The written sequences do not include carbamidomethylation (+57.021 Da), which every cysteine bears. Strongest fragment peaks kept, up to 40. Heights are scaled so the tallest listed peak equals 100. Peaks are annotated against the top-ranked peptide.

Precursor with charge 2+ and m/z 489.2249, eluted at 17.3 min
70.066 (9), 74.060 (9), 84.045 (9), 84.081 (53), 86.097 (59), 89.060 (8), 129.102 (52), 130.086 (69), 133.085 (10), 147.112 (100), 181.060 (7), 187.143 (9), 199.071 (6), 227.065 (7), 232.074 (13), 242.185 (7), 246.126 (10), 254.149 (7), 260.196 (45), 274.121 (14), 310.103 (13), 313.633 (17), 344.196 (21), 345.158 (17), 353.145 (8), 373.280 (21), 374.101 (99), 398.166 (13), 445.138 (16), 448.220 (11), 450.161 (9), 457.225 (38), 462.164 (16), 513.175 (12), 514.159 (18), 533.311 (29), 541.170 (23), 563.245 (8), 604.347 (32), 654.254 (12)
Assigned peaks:
84.045 → a1
84.081 → imm. K-NH3
86.097 → imm. L/I
129.102 → y1-H2O
130.086 → y1-NH3
147.112 → y1
199.071 → a2
227.065 → b2
232.074 → int AC
242.185 → y2-H2O
246.126 → int CL-CO
260.196 → y2
274.121 → int CL
310.103 → b3-CH4SO
345.158 → int ACL
373.280 → y3
374.101 → b3
445.138 → b4
457.225 → p-CH4SO^2
533.311 → y4
541.170 → b5-CH4SO
604.347 → y5
654.254 → b6-CH4SO
Top candidate: [-17.0265]-QDM[+15.9949]ACLLK, 0.99
Modified residues: cyclisation to pyroglutamate on the N-terminus and oxidation on M3
Elemental formula: C40H68N10O14S2
Theoretical neutral mass: 976.4358 Da
Matched intensity: 80%
Bonds covered: 6 of 7
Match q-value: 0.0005
Stretches of unproven order: Q1-D2

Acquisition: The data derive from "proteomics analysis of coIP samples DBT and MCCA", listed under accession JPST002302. Taxonomy: Mus musculus. Experimental condition: treatment: anti-MCCA antibody pull-down. The protease here was trypsin. Fragment spectra were generated by HCD and measured on Q Exactive.